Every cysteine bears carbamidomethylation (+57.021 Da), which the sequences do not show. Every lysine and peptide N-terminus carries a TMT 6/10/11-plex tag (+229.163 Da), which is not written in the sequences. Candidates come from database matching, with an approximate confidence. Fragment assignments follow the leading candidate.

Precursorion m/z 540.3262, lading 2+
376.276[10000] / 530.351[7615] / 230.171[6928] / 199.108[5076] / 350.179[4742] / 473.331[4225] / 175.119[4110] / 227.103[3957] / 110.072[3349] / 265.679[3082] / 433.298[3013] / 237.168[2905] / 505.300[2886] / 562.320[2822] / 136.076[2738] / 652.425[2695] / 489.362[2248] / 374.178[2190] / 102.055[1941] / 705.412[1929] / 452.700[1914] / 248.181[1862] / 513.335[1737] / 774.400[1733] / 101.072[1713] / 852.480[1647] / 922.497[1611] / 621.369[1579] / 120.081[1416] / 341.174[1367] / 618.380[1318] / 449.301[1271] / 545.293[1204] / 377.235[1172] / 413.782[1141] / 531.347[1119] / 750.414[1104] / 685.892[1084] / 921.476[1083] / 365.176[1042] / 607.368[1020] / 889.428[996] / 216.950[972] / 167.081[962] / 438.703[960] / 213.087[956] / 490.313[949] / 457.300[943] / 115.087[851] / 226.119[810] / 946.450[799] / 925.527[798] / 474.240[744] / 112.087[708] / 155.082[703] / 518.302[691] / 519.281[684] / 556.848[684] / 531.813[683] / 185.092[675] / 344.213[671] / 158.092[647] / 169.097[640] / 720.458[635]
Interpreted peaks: y1 (175.119) | b3 (607.368) | b4 (720.458) | y1-NH3 (158.092) | p-NH3^2 (531.813) | immonium R-NH3 (112.087) | immonium Y (136.076) | whole tag (230.171)
Peptide candidates:
1. TIYIANR	0.90
Modified residues: only the fixed ones; Elemental formula: C46[13C]4H83N12[15N]O13; Theoretical neutral mass: 1078.6338 Da; Intensity explained: 14%; Bonds covered: 3 of 6; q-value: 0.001; Protein: Phospholipid-transporting ATPase (Atp11b, A0A8I6ATU1); Protein positions: 37-43; Species: Rattus norvegicus; Neutral mass: 1078.638 Da

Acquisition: Material from Rattus norvegicus was analysed. Sample details: material: adenohypophysis; multiplexed conditions: negative control and GnRH (gonadorelin) treated. The protease here was trypsin. Measured on Q Exactive HF (HCD).